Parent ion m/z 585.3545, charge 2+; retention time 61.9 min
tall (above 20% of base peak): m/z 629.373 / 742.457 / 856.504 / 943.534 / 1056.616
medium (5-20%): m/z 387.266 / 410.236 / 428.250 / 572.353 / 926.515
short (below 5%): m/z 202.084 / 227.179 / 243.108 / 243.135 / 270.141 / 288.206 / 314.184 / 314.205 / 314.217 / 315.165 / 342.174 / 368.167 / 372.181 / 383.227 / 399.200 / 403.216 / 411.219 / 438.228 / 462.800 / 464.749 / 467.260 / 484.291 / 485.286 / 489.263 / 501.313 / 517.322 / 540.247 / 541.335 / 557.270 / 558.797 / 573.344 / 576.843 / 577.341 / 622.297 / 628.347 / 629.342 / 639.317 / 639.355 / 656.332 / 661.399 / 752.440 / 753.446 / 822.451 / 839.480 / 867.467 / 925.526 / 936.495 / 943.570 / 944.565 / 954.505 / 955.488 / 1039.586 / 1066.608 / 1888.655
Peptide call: IISNLGANVIR - confident
PTMs: none
Precursor mass error: +1.4 ppm
Intensity explained: 83%
Bonds covered: 9 of 10
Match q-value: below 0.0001
Protein match: 1,3-beta-glucanosyltransferase gas2 (gas2, Q9USU5)
Taxon: Schizosaccharomyces pombe
Measured neutral mass: 1168.694 Da
Order not fixed by the main ion series: I10-R11
What each peak is: int(SN) at 202.084; b2 at 227.179; int(GAN) at 243.108; y2 at 288.206; b3 at 314.205; int(ISN) at 315.165; y3 at 387.266; b4-H2O at 410.236; b4-NH3 at 411.219; b4 at 428.250; y4-NH3 at 484.291; y4 at 501.313; b5 at 541.335; y5 at 572.353; prec-NH3++ at 576.843; y6 at 629.373; y7 at 742.457; y8-NH3 at 839.480; y8 at 856.504; y9-H2O at 925.526; y9-NH3 at 926.515; y9 at 943.534; y10-NH3 at 1039.586; y10 at 1056.616

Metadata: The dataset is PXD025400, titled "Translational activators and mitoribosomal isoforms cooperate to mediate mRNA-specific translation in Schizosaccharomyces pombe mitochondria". Source organism: Schizosaccharomyces pombe 927. Anti-cMyc immunoprecipitation from mitochondria (Mg2+), short SDS-PAGE migration, Coomassie staining, in-gel trypsin digestion; nanoElute C18 Aurora column 100 min gradient, timsTOF Pro PASEF DDA, m/z 100-1700. The sample: material: mitochondria; extract: anti-cMyc immunoprecipitate. Proteins were digested with trypsin. Acquired on timsTOF Pro.